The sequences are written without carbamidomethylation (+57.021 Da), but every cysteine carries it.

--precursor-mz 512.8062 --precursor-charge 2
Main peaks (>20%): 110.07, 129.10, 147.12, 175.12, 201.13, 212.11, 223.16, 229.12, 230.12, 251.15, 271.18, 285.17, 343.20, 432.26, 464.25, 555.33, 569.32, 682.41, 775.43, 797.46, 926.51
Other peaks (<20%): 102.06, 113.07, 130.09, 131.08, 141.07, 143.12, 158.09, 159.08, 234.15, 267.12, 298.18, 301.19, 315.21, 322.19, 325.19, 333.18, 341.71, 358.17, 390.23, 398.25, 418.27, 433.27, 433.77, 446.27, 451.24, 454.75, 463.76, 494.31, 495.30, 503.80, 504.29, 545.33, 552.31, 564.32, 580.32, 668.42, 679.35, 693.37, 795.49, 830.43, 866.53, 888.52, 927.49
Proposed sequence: GTALIHGISR
Confidence: confident, 99%
Molecular formula: C44H77N15O13
Calculated mass: 1023.5825 Da
Intensity explained: 52%
Precursor neutral mass: 1023.598 Da
Residues the ladder does not order: G1-T2, G7-S9
Fragment ions: 569.32 (y5), 110.07 (imm. H), 682.41 (y6), 212.11 (b3-H2O), 432.26 (y4), 201.13 (internal-IS), 175.12 (y1), 285.17 (y5 2+), 343.20 (b4), 230.12 (b3), 315.21 (a4), 433.77 (y8 2+), 504.29 (parent-NH3 2+), 795.49 (y7), 158.09 (y1-NH3), 866.53 (y8), 141.07 (b2-H2O), 341.71 (y6 2+), 398.25 (y7 2+), 159.08 (b2), 131.08 (a2), 325.19 (b4-H2O), 503.80 (parent-H2O 2+)
Probable second peptide in the scan: HLTEVLGEK, 2+, precursor 513.29. Ions: 147.12 (y1), 251.15 (b2), 333.18 (y3), 446.27 (y4), 580.32 (b5), 775.43 (y7), 888.52 (y8)

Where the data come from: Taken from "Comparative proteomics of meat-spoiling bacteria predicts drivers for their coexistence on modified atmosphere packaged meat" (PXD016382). Conditions of this sample: material: bacterial cells; medium: meat simulation medium; time: exponential growth phase. Proteins were subjected to digestion with trypsin. The instrument was Q Exactive HF-X, and the fragmentation method was HCD.